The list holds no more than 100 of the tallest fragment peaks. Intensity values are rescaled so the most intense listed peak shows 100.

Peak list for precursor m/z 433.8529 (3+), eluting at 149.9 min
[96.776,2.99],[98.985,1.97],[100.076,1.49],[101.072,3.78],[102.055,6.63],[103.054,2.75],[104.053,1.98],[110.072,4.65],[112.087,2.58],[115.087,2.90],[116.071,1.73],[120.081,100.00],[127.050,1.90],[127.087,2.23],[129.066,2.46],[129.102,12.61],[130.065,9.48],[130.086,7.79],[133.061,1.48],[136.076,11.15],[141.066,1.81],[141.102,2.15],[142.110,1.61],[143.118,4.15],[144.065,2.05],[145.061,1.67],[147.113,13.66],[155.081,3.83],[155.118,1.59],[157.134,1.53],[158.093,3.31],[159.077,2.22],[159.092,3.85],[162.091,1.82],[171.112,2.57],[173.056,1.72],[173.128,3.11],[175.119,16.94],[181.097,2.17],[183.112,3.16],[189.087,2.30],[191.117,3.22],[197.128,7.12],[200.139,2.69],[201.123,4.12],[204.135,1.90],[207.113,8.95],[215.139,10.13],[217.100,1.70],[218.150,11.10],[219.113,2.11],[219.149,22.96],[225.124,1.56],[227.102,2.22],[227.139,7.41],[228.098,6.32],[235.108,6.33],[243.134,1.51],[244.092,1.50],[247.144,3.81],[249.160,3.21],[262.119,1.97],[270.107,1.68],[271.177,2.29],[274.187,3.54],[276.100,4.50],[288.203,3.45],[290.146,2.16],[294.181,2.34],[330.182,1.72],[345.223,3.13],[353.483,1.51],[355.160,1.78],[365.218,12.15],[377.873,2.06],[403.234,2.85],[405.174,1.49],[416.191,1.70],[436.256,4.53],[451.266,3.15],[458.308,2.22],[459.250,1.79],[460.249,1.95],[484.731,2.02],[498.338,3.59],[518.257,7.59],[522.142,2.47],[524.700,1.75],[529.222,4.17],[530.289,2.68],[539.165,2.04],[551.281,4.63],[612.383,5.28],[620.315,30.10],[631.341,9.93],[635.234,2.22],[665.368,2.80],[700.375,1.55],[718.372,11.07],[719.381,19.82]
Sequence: ELPELNDAFAK plus an iron(III) ion in place of three protons (+52.911 Da), site not determined - probable, 90%
Neutral mass: 1298.537 Da
Ion assignments:
a1: 102.055
imm. F: 120.081
y1-18: 129.102
y1-17: 130.086
y1: 147.113
y3^2+: 183.112
y2-18: 200.139
y2-17: 201.123
a2: 215.139
y2: 218.150
b2-18: 225.124
b2: 243.134
y3: 365.218
int(DAFA): 405.174
y4: 436.256
b4: 522.142
y5: 551.281

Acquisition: Proteins extracted in 2% SDC with sonication, reduced, alkylated and digested twice with trypsin, desalted on C18 tips; label-free reverse-phase nanoLC (180 min gradient) on a Q Exactive Plus, positive mode, top-10 HCD. Conditions of this sample: organism: Synechococcus; treatment: cyanophage infection. The peptides come from proteins digested with trypsin. Fragmentation used: HCD.